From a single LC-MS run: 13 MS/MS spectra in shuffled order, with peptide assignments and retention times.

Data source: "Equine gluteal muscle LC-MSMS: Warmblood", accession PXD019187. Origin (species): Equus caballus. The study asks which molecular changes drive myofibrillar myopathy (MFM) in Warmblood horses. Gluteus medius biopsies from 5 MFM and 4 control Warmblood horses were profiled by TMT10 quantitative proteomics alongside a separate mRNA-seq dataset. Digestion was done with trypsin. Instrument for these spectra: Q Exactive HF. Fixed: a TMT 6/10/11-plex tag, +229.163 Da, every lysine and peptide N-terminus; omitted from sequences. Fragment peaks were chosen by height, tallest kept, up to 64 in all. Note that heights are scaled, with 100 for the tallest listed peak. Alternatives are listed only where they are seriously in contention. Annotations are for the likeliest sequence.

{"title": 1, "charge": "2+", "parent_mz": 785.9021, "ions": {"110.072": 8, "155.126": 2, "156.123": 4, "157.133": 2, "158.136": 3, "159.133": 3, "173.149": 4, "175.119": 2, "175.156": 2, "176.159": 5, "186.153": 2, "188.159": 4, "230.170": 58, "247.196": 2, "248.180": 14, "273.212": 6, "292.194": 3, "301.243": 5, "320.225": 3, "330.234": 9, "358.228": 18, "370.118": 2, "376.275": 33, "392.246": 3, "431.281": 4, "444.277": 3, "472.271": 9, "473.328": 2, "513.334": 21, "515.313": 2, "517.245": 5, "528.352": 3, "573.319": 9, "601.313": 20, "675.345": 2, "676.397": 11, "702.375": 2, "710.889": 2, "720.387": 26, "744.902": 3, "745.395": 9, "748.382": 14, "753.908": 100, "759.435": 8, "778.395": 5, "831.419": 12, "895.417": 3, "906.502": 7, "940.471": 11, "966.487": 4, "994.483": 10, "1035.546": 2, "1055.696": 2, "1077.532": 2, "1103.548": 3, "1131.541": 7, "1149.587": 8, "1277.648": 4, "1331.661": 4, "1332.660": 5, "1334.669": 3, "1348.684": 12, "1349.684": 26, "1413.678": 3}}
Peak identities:
376.275,y1
513.334,y2
676.397,y3
358.228,b1
472.271,b2
601.313,b3
748.382,b4
895.417,b5
759.435,y4-CH4SO
906.502,y5-CH4SO
1035.546,y6-CH4SO
1149.587,y7-CH4SO
831.419,b5-CH4SO
994.483,b6-CH4SO
1131.541,b7-CH4SO
330.234,a1
444.277,a2
573.319,a3
720.387,a4
753.908,prec-CH4SO²⁺
110.072,imm H
230.170,cleaved tag
Peptide call: QNEFM[Oxidation]YHK [99%]
tR = 40.0 min

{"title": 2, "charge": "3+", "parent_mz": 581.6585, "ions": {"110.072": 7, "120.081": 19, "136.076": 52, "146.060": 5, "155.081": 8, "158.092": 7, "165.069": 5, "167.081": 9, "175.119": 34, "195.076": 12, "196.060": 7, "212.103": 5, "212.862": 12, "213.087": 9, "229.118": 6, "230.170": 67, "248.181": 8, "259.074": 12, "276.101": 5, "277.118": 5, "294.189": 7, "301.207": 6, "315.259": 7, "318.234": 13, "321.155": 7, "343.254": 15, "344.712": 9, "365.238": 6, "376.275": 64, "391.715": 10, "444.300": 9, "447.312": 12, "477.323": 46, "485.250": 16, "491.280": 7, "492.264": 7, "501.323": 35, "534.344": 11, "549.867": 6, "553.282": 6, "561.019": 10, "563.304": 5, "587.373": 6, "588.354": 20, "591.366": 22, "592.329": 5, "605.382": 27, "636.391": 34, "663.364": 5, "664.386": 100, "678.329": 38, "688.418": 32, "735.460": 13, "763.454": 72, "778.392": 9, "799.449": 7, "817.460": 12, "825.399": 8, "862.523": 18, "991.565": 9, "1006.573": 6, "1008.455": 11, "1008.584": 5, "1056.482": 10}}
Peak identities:
376.275,y1
477.323,y2
605.382,y3
343.254,b1
444.300,b2
501.323,b3
664.386,b4
763.454,b5
862.523,b6
991.565,b7
587.373,y3-H2O
588.354,y3-NH3
294.189,y3-H2O²⁺
688.418,y4-CH4SO
817.460,y5-CH4SO
315.259,a1
636.391,a4
735.460,a5
229.118,internal-VE
276.101,internal-M[Oxidation]Q
136.076,imm Y
230.170,cleaved tag
Peptide call: ITGYVVEM[Oxidation]QTK [99%]
tR = 58.2 min

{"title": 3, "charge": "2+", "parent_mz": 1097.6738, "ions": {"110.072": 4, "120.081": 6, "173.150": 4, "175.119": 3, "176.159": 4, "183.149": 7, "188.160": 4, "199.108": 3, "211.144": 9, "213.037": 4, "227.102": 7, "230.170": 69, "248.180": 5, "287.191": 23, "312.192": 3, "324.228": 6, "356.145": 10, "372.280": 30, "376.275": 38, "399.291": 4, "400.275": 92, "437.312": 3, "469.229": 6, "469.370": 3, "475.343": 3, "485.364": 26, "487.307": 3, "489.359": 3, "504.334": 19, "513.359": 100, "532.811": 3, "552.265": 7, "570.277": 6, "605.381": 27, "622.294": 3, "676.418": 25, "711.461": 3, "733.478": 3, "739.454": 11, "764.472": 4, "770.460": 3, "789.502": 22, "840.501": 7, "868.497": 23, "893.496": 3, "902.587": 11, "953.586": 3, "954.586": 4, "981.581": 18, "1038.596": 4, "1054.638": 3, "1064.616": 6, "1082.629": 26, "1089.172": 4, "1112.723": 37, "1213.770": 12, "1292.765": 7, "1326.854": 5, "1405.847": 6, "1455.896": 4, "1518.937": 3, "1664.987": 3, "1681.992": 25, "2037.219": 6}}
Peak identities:
376.275,y1
504.334,y2
605.381,y3
676.418,y4
789.502,y5
902.587,y6
1112.723,y8
1213.770,y9
1326.854,y10
1455.896,y11
1681.992,y13
954.586,y15²⁺
287.191,b1
400.275,b2
513.359,b3
739.454,b5
868.497,b6
981.581,b7
1082.629,b8
1292.765,b10
1405.847,b11
1518.937,b12
487.307,y2-NH3
1064.616,b8-H2O
372.280,a2
485.364,a3
711.461,a5
840.501,a6
953.586,a7
1054.638,a8
1089.172,prec-NH3²⁺
183.149,internal-LP-CO
199.108,internal-TP
211.144,internal-LP
227.102,internal-PE
312.192,internal-LTP
324.228,internal-LLP
356.145,internal-PEE
437.312,internal-PLIL
469.229,internal-LPEE
570.277,internal-PEELT
230.170,cleaved tag
Peptide call: GLLPEELTPLILATQK [99%]
tR = 94.5 min

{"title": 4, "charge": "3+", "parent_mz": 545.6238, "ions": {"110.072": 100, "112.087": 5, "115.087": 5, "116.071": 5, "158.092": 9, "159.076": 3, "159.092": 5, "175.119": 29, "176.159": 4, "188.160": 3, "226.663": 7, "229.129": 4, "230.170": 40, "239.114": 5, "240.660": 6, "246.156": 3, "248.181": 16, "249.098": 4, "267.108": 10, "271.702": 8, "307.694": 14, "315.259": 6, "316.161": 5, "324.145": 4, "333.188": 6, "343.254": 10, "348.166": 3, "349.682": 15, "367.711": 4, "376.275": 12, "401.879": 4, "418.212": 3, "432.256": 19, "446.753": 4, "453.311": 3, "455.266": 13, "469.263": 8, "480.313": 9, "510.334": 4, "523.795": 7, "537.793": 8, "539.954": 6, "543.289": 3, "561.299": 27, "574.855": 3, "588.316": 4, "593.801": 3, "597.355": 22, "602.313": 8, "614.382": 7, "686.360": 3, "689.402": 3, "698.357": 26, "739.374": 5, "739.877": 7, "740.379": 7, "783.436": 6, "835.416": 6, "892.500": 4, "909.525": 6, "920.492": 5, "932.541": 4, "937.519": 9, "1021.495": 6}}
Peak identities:
175.119,y1
246.156,y2
333.188,y3
432.256,y4
561.299,y5
698.357,y6
349.682,y6²⁺
835.416,y7
418.212,y7²⁺
1021.495,y8
343.254,b1
614.382,b3
307.694,b3²⁺
937.519,b5
469.263,b5²⁺
537.793,b6²⁺
602.313,b7²⁺
158.092,y1-NH3
229.129,y2-NH3
316.161,y3-NH3
543.289,y5-H2O
597.355,b3-NH3
783.436,b4-NH3
920.492,b5-NH3
593.801,b7-NH3²⁺
686.360,b9-H2O²⁺
315.259,a1
909.525,a5
539.954,prec-NH3³⁺
159.076,internal-SA
239.114,internal-HE-CO
249.098,internal-HE-H2O
267.108,internal-HE
324.145,internal-WH
110.072,imm H
112.087,imm R-NH3
159.092,imm W
230.170,cleaved tag
Peptide call: LRDWHHEVSAR [99%]
tR = 32.0 min

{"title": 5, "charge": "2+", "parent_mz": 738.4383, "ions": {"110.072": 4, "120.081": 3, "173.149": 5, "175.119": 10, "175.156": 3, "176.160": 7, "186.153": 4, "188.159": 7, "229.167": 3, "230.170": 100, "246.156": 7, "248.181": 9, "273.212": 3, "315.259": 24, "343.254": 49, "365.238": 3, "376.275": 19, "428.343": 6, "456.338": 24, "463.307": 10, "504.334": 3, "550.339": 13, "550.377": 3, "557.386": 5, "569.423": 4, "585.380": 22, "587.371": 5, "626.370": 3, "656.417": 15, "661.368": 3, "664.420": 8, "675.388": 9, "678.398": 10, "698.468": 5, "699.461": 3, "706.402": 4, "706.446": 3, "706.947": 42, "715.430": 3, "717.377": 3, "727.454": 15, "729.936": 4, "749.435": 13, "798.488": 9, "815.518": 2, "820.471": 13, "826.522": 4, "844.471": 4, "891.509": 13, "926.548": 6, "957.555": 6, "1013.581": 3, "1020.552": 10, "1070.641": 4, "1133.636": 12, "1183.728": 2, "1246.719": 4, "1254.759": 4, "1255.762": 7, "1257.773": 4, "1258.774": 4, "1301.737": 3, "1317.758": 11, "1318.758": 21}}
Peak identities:
376.275,y1
463.307,y2
550.339,y3
678.398,y4
749.435,y5
820.471,y6
891.509,y7
1020.552,y8
1133.636,y9
343.254,b1
456.338,b2
585.380,b3
656.417,b4
727.454,b5
798.488,b6
926.548,b7
1013.581,b8
661.368,y4-NH3
315.259,a1
428.343,a2
557.386,a3
699.461,a5
729.936,prec-NH3²⁺
230.170,cleaved tag
Peptide call: LLEAAAQSSK [99%]
tR = 56.2 min

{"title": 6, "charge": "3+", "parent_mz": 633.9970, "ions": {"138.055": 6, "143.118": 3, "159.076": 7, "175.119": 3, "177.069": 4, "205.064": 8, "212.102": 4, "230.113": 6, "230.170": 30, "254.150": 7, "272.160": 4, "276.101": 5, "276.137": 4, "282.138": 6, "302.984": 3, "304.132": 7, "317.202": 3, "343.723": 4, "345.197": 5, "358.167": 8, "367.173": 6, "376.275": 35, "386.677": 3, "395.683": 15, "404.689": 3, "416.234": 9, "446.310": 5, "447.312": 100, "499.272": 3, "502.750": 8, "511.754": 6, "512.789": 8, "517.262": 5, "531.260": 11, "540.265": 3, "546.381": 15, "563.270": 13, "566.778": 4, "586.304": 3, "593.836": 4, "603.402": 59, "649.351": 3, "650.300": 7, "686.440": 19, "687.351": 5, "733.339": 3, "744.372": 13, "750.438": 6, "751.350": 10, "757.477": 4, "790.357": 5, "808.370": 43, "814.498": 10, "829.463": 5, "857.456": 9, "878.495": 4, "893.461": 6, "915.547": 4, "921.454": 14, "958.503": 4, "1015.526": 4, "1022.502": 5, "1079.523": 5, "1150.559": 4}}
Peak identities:
376.275,y1
447.312,y2
546.381,y3
603.402,y4
750.438,y5
878.495,y7
345.197,b1
416.234,b2
563.270,b3
650.300,b4
751.350,b5
808.370,b6
921.454,b7
1022.502,b8
1079.523,b9
1150.559,b10
686.440,y5-CH4SO
757.477,y6-CH4SO
814.498,y7-CH4SO
915.547,y8-CH4SO
499.272,b3-CH4SO
586.304,b4-CH4SO
687.351,b5-CH4SO
733.339,b5-H2O
744.372,b6-CH4SO
790.357,b6-H2O
857.456,b7-CH4SO
958.503,b8-CH4SO
1015.526,b9-CH4SO
317.202,a1
893.461,a7
159.076,internal-TG
177.069,internal-M[Oxidation]G-CO
205.064,internal-M[Oxidation]G
212.102,internal-TGA-H2O
230.113,internal-TGA
254.150,internal-TGL-H2O
272.160,internal-TGL
276.101,internal-GAM[Oxidation]
304.132,internal-M[Oxidation]GV
230.170,cleaved tag
Peptide call: DAM[Oxidation]STGLTGAM[Oxidation]GVAK [99%]
tR = 47.5 min

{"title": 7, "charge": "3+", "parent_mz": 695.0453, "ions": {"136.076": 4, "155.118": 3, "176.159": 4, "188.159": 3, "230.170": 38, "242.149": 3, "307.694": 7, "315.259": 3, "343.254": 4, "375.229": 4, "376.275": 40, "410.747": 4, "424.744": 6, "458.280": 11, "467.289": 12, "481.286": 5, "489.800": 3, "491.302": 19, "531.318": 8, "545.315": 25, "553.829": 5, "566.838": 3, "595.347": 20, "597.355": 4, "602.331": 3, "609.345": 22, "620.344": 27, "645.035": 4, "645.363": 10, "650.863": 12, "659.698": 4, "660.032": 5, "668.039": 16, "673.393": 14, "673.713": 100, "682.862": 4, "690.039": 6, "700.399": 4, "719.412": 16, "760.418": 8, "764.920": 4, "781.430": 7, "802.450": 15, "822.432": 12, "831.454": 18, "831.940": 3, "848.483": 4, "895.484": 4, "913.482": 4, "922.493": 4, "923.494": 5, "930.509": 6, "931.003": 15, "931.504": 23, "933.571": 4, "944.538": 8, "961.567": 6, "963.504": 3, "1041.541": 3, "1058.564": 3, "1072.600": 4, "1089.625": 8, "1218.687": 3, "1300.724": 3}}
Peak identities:
376.275,y1
491.302,y2
620.344,y3
719.412,y4
343.254,b1
458.280,b2
307.694,b3²⁺
848.483,b5
424.744,b5²⁺
961.567,b6
481.286,b6²⁺
1089.625,b7
545.315,b7²⁺
609.345,b8²⁺
682.862,b9²⁺
602.331,y3-H2O
802.450,y5-CH4SO
930.509,y6-CH4SO
1058.564,y7-CH4SO
597.355,b3-NH3
760.418,b4-NH3
831.454,b5-NH3
944.538,b6-NH3
1072.600,b7-NH3
1300.724,b9-CH4SO
315.259,a1
933.571,a6
673.713,prec-CH4SO³⁺
136.076,imm Y
230.170,cleaved tag
Peptide call: LDRYAIQQM[Oxidation]VEDK [99%]
tR = 59.3 min

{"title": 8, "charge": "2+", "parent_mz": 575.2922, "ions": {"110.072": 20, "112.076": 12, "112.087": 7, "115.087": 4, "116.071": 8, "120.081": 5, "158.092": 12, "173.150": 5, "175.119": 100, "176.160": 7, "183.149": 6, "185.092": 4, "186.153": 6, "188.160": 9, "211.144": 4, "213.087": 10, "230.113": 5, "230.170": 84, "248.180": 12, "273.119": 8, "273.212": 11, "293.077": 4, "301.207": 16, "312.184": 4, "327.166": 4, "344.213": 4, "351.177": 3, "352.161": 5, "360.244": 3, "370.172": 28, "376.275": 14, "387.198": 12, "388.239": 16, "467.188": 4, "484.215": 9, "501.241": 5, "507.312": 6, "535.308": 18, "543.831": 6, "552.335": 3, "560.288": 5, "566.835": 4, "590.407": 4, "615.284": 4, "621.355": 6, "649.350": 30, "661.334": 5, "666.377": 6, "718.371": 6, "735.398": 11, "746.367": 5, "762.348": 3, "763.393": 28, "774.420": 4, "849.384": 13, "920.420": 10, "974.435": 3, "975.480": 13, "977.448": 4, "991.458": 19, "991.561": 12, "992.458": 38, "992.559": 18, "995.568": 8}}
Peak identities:
175.119,y1
387.198,y3
501.241,y4
615.284,y5
762.348,y6
849.384,y7
301.207,b1
388.239,b2
535.308,b3
649.350,b4
763.393,b5
975.480,b7
158.092,y1-NH3
273.119,y2-NH3
370.172,y3-NH3
484.215,y4-NH3
746.367,b5-NH3
273.212,a1
360.244,a2
507.312,a3
621.355,a4
735.398,a5
185.092,internal-PD-CO
213.087,internal-PD
112.087,imm R-NH3
120.081,imm F
230.170,cleaved tag
Peptide call: ASFNNPDR [99%]
tR = 33.2 min

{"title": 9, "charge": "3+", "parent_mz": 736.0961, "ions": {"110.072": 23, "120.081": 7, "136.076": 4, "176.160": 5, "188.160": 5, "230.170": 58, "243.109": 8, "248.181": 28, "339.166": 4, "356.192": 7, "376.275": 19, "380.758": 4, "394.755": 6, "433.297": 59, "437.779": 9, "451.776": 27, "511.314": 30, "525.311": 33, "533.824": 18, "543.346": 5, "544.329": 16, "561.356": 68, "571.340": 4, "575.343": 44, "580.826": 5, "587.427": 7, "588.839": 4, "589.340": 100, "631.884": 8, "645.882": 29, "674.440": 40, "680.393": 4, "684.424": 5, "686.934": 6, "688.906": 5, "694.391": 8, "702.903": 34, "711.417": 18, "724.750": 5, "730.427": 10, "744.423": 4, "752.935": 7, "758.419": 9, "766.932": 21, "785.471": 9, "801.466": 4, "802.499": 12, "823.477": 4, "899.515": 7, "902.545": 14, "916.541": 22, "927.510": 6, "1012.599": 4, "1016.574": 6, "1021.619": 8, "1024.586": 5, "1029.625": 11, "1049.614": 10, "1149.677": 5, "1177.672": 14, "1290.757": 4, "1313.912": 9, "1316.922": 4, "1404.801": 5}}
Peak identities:
376.275,y1
433.297,y2
561.356,y3
674.440,y4
802.499,y5
916.541,y6
1029.625,y7
587.427,b1
394.755,b3²⁺
902.545,b4
451.776,b4²⁺
1049.614,b5
525.311,b5²⁺
1177.672,b6
589.340,b6²⁺
1290.757,b7
645.882,b7²⁺
1404.801,b8
702.903,b8²⁺
766.932,b9²⁺
823.477,b10²⁺
543.346,y3-H2O
544.329,y3-NH3
785.471,y5-NH3
899.515,y6-NH3
1012.599,y7-NH3
580.826,b6-NH3²⁺
694.391,b8-NH3²⁺
758.419,b9-NH3²⁺
1021.619,a5
1149.677,a6
730.427,prec-NH3³⁺
243.109,internal-NQ
356.192,internal-QLN
120.081,imm F
230.170,cleaved tag
Peptide call: KNSNFQLNQLQGK [99%]
tR = 53.5 min

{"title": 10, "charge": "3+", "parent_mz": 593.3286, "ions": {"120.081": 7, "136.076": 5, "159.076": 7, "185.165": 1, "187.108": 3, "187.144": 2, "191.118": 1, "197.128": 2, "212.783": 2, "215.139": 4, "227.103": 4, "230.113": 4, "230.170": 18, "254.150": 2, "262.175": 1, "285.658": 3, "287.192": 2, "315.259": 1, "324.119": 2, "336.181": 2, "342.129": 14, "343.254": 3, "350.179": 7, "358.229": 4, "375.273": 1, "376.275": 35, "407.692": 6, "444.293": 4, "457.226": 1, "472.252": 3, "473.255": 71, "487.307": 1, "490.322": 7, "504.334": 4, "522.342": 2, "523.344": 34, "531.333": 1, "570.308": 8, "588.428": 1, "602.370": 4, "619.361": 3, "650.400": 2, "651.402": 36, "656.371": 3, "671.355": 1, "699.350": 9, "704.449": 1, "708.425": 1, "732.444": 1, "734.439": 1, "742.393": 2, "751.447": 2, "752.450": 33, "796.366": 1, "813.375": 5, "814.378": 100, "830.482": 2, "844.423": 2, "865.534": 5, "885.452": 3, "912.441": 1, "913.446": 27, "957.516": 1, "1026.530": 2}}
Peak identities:
376.275,y1
523.344,y2
262.175,y2²⁺
651.402,y4
752.450,y5
865.534,y6
287.192,b1
358.229,b2
473.255,b3
570.308,b4
699.350,b5
814.378,b6
913.446,b7
1026.530,b8
734.439,y5-H2O
796.366,b6-H2O
671.355,a5
885.452,a7
159.076,internal-TG
187.144,internal-IT-CO
197.128,internal-IT-H2O
215.139,internal-IT
227.103,internal-PE
230.113,internal-TGA
324.119,internal-DPE-H2O
342.129,internal-DPE
457.226,internal-EDVI
120.081,imm F
230.170,cleaved tag
Peptide call: GADPEDVITGAFK [99%]
tR = 76.6 min

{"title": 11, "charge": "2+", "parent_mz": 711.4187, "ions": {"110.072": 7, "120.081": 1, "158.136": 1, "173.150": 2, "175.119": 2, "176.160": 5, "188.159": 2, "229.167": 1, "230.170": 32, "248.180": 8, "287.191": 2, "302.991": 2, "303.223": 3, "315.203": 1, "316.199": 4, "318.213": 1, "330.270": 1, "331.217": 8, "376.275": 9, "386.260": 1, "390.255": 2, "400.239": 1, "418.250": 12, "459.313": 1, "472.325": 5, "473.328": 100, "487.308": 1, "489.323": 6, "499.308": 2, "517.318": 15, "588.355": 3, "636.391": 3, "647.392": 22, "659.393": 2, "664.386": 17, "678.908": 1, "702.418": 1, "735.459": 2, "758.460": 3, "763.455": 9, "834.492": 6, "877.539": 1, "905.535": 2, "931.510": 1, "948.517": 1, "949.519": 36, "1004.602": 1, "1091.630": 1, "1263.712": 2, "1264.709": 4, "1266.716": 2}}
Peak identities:
376.275,y1
473.328,y2
588.355,y3
659.393,y4
758.460,y5
905.535,y6
1004.602,y7
1091.630,y8
331.217,b1
418.250,b2
517.318,b3
664.386,b4
763.455,b5
834.492,b6
949.519,b7
400.239,b2-H2O
499.308,b3-H2O
931.510,b7-H2O
303.223,a1
390.255,a2
489.323,a3
636.391,a4
735.459,a5
702.418,prec-H2O²⁺
120.081,imm F
230.170,cleaved tag
Peptide call: TSVFVADPK [99%]
tR = 56.4 min

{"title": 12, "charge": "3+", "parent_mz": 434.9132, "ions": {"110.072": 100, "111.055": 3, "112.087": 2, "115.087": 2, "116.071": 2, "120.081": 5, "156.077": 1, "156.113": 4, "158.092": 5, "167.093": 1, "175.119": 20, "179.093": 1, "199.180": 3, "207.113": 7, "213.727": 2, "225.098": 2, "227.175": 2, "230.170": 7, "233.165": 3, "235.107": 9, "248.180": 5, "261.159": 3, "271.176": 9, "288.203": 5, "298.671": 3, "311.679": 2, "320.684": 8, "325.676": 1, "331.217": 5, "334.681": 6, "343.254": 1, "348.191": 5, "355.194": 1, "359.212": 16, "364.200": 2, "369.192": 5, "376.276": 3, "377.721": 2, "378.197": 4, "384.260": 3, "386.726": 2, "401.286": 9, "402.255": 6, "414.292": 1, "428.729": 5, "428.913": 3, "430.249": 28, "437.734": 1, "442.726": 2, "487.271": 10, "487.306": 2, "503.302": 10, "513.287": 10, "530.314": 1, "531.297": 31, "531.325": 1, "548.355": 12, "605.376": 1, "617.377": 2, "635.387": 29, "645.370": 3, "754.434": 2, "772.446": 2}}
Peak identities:
175.119,y1
288.203,y2
401.286,y3
548.355,y4
635.387,y5
772.446,y6
386.726,y6²⁺
359.212,b1
430.249,b2
531.297,b3
334.681,b4²⁺
378.197,b5²⁺
158.092,y1-NH3
271.176,y2-NH3
384.260,y3-NH3
531.325,y4-NH3
617.377,y5-H2O
754.434,y6-H2O
377.721,y6-H2O²⁺
513.287,b3-H2O
325.676,b4-H2O²⁺
369.192,b5-H2O²⁺
442.726,b6-H2O²⁺
331.217,a1
402.255,a2
503.302,a3
428.913,prec-H2O³⁺
199.180,internal-LL-CO
207.113,internal-SF-CO
225.098,internal-HS
227.175,internal-LL
233.165,internal-FL-CO
235.107,internal-SF
261.159,internal-FL
348.191,internal-SFL
110.072,imm H
112.087,imm R-NH3
120.081,imm F
230.170,cleaved tag
Peptide call: EATHSFLLR [99%]
tR = 43.1 min

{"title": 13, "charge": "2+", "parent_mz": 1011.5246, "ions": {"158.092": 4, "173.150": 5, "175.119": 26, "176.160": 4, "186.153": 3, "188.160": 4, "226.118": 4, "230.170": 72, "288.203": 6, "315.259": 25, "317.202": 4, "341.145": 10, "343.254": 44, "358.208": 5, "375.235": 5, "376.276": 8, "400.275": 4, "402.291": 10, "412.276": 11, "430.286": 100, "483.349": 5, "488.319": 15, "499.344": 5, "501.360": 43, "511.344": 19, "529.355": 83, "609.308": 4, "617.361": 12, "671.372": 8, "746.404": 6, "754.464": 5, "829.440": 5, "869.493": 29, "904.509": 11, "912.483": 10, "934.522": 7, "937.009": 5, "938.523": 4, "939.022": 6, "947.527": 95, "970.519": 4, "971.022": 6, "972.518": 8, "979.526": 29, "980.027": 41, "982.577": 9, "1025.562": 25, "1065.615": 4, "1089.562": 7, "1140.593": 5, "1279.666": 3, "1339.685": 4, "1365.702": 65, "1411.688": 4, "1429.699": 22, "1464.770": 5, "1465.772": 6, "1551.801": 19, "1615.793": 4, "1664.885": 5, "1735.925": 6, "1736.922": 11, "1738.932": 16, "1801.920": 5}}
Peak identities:
175.119,y1
288.203,y2
375.235,y3
488.319,y4
617.361,y5
746.404,y6
343.254,b1
430.286,b2
529.355,b3
754.464,b5
869.493,b6
982.577,b7
158.092,y1-NH3
358.208,y3-NH3
829.440,y7-CH4SO
1089.562,y9-CH4SO
1429.699,y12-CH4SO
1615.793,y14-CH4SO
412.276,b2-H2O
511.344,b3-H2O
1065.615,b8-CH4SO
315.259,a1
402.291,a2
501.360,a3
979.526,prec-CH4SO²⁺
226.118,internal-PQ
341.145,internal-PQD
230.170,cleaved tag
980.027,prec-CH4SO²⁺+i
Peptide call: LSVPQDLM[Oxidation]M[Oxidation]EELSLR [99%]
tR = 76.8 min